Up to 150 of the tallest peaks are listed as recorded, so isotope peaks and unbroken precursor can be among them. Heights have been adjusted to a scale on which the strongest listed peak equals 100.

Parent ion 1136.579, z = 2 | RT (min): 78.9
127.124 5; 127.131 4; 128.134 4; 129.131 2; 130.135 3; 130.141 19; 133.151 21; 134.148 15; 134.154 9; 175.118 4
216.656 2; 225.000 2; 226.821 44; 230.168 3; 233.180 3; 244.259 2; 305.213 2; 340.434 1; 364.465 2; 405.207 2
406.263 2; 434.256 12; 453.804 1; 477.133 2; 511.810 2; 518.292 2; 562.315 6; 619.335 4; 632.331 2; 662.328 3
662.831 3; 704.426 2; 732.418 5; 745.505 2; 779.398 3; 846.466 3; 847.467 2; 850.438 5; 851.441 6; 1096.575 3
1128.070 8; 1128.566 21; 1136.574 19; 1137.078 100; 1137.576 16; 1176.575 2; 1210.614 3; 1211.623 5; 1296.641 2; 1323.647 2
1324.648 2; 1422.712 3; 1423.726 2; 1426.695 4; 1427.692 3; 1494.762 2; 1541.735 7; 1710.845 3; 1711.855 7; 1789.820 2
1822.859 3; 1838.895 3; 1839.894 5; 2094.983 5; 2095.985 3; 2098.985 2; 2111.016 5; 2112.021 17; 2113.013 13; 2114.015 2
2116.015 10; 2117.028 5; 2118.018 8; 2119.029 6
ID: (+304.21)-EQGLNSENFVAFNLTER
Reliability: 0.99
Other possibilities: none
Intensity explained: 38% | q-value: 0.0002
What each peak is: 127.124 = reporter, 127.131 = reporter, 128.134 = reporter, 129.131 = reporter, 130.135 = reporter, 130.141 = reporter, 133.151 = reporter, 134.148 = reporter, 134.154 = reporter, 175.118 = y1+, 305.213 = cleaved tag, 405.207 = y3+, 406.263 = a1+, 434.256 = b1+, 518.292 = y4+, 562.315 = b2+, 619.335 = b3+, 632.331 = y5+, 704.426 = a4+, 732.418 = b4+, 779.398 = y6+, 846.466 = b5+, 847.467 = b5+ iso1, 850.438 = y7+, 1096.575 = y9+, 1128.070 = precursor-NH3++, 1136.574 = precursor++, 1176.575 = b8+, 1210.614 = y10+, 1323.647 = b9+, 1324.648 = b9+ iso1, 1422.712 = b10+, 1423.726 = b10+ iso1, 1426.695 = y12+, 1427.692 = y12+ iso1, 1710.845 = y15+, 1838.895 = y16+, 1839.894 = y16+ iso1

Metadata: Enzymatic digestion was performed using trypsin. Mass spectrometer: Orbitrap Fusion Lumos.